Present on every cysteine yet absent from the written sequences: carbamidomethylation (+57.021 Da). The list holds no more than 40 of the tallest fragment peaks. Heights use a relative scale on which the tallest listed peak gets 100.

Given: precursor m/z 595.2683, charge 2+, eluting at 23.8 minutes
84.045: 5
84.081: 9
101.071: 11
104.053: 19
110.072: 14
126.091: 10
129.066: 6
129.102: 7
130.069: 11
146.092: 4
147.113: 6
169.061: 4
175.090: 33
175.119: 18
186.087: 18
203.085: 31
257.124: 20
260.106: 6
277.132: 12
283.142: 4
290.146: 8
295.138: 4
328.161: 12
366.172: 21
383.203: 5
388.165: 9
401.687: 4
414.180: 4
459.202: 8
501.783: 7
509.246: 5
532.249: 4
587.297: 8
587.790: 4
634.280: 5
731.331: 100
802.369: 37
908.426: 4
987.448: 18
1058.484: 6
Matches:
- MAGQAPSQEDR - 0.99
Matched intensity: 76% | Bond coverage: 8 of 10 | From protein: Talin-1 (TLN1, Q9Y490) | Position in protein: 1288-1298 | Species: Homo sapiens | Precursor neutral mass: 1188.522 Da
Explained peaks:
84.045: 5 [Imm-E-H2O]
84.081: 9 [?]
101.071: 11 [Imm-Q]
104.053: 19 [Imm-M]
110.072: 14 [?]
126.091: 10 [?]
129.066: 6 [int AG]
129.102: 7 [?]
130.069: 11 [?]
146.092: 4 [?]
147.113: 6 [?]
169.061: 4 [?]
175.090: 33 [a2]
175.119: 18 [y1]
186.087: 18 [int GQ]
203.085: 31 [b2]
257.124: 20 [int AGQ]
260.106: 6 [b3]
277.132: 12 [?]
283.142: 4 [?]
290.146: 8 [y2]
295.138: 4 [?]
328.161: 12 [int AGQA]
366.172: 21 [y6(2+)]
383.203: 5 [?]
388.165: 9 [b4]
401.687: 4 [y7(2+)]
414.180: 4 [?]
459.202: 8 [b5]
501.783: 7 [?]
509.246: 5 [?]
532.249: 4 [?]
587.297: 8 [?]
587.790: 4 [?]
634.280: 5 [y5]
731.331: 100 [y6]
802.369: 37 [y7]
908.426: 4 [?]
987.448: 18 [y9]
1058.484: 6 [y10]

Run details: Sample: Homo sapiens. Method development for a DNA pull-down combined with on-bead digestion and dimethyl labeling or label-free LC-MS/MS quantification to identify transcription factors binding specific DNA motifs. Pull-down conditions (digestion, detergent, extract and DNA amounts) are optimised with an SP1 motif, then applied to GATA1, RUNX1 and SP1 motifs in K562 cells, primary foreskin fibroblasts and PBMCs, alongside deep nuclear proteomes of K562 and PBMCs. Sample details: material: peripheral blood mononuclear cell nuclear extract; treatment: none (nuclear proteome); extract: nuclear extract, FASP digest; method: label-free, UPS2 spike-in. MS/MS fragmentation: HCD.